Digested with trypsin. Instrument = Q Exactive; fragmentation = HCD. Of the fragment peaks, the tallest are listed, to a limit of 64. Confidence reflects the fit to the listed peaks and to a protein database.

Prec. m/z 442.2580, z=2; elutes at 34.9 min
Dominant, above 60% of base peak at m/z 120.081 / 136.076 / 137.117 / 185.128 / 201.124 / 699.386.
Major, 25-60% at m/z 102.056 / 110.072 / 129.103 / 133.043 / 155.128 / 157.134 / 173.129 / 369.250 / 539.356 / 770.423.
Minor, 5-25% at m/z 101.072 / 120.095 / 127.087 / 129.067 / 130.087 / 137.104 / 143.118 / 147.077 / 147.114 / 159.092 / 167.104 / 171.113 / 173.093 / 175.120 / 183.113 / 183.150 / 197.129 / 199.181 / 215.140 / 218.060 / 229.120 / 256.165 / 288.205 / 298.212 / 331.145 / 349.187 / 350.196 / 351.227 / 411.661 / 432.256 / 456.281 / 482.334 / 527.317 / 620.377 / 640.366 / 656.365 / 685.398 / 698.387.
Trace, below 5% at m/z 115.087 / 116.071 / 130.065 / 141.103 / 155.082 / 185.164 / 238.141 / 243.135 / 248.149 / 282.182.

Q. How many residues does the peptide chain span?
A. Peptide length = 8 residues.

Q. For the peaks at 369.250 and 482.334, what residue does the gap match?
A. The gap is 113.084, which matches leucine or isoleucine (L/I), residue mass 113.084.

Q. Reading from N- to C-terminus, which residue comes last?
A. R (arginine).

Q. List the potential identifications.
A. LAC[+57.0215]GIIAR[+10.0083], probability 0.99

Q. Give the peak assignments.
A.
* 185.128 = b2
* 699.386 = b7
* 157.134 = a2
* 539.356 = y5
* 133.043 = immonium C(cam)
* 770.423 = y7
* 369.250 = y3
* 256.165 = y2
* 331.145 = internal C[+57.0215]GI
* 482.334 = y4
* 350.196 = y6++
* 298.212 = internal IIA